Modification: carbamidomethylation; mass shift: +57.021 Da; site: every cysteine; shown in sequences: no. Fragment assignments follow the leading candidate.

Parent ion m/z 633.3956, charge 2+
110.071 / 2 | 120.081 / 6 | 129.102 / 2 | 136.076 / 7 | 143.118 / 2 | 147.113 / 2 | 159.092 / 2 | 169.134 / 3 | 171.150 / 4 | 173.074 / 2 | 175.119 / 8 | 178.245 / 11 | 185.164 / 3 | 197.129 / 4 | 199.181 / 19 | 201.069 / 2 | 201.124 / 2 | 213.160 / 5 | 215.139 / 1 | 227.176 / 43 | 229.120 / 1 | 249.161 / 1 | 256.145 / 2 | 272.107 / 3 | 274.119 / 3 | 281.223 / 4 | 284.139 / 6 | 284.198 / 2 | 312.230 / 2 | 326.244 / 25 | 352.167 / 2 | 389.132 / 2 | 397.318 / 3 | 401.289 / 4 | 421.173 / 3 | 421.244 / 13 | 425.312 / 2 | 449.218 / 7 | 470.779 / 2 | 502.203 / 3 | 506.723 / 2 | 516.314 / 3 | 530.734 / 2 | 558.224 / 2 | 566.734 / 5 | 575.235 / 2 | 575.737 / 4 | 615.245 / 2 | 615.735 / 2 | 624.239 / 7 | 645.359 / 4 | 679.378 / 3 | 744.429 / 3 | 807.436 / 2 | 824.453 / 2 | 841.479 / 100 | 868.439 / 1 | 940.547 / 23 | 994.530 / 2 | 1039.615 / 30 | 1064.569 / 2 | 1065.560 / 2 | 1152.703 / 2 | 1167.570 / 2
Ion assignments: 175.119 = y1 +R, 401.289 = y3 +LL, 516.314 = y4 +D, 645.359 = y5 +E, 744.429 = y6 +V, 841.479 = y7 +P, 421.244 = y7++, 940.547 = y8 +V, 470.779 = y8++, 1039.615 = y9 +V, 1152.703 = y10 +L, 227.176 = b2 +IL, 326.244 = b3 +V, 425.312 = b4 +V, 824.453 = y7-NH3, 199.181 = a2, 397.318 = a4, 169.134 = int VP-CO, 185.164 = int LV-CO, 197.129 = int VP, 201.124 = int VE-CO, 213.160 = int LV, 229.120 = int VE, 312.230 = int LVV
Leading candidate: ILVVPVEDLLR (99%)
Chemical formula: C59H104N14O16; Calculated monoisotopic mass: 1264.7755 Da; Precursor mass error: +0.9 ppm; Matched intensity: 72%; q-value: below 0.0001; Observed mass: 1264.777 Da; Residues whose order the peaks leave open: none

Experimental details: The analysed material came from Moorella thermoacetica ATCC 39073. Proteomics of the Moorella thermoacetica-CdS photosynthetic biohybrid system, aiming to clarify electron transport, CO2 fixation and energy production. Conditions of this sample: strain: ATCC 39073. The sample was digested using trypsin. Instrument: Orbitrap Fusion Lumos (fragmentation by HCD).